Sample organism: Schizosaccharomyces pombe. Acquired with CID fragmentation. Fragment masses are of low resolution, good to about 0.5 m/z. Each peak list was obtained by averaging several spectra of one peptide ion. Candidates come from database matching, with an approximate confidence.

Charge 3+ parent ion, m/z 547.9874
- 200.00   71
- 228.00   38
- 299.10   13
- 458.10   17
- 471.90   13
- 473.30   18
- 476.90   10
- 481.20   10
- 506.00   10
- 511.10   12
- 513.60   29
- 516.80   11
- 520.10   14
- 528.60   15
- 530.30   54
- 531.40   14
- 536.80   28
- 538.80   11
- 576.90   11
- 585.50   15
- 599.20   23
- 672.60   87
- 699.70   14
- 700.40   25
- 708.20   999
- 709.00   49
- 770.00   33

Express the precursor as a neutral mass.
1640.940 Da, which is the difference m/z − 1.00728 multiplied by 3.

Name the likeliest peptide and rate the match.
NIAFVHFLNIAAAIK, very high, 99%

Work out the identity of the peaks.
200.00: a2; 228.00: b2; 599.20: y11(2+); 672.60: y12(2+); 700.40: y7; 708.20: y13(2+)

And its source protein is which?
Negative regulator of differentiation 1 (nrd1, Q09702), residues 242 to 256.

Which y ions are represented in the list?
y7, y11, y12 and y13.

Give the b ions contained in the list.
b2.